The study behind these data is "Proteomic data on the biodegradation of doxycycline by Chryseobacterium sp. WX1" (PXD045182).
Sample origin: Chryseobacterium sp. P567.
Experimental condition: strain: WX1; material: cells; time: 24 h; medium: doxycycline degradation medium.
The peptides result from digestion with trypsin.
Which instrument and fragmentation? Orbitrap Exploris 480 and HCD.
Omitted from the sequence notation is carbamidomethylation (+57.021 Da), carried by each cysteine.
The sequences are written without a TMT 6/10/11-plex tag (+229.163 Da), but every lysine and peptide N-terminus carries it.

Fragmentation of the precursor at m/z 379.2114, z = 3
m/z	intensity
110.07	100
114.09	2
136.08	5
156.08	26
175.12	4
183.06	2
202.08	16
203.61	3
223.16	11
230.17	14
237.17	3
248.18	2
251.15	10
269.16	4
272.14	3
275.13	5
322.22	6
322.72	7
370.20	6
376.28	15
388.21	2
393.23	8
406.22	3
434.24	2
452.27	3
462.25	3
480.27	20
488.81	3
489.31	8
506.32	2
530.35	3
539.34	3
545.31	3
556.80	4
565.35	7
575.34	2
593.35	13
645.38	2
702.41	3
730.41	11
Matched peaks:
  156.08 y1 +H
  269.16 y2 +I
  406.22 y3 +H
  203.61 y3^2
  272.14 y4^2 +H
  393.23 b1 +Y
  480.27 b2 +S
  593.35 b3 +L
  730.41 b4 +H
  434.24 b5^2 +H
  251.15 y2-H2O
  388.21 y3-H2O
  462.25 b2-H2O
  575.34 b3-H2O
  452.27 a2
  565.35 a3
  702.41 a4
  275.13 int HH
  110.07 immonium H
  136.08 immonium Y
  230.17 tag ion
Peptide call: YSLHHIH [99%]
PTMs: only the fixed ones | Chemical formula: C50[13C]4H79N14[15N]O12 | Calculated monoisotopic mass: 1134.6137 Da | Matched intensity: 71% | Precursor neutral mass: 1134.612 Da | Residues whose order the peaks leave open: none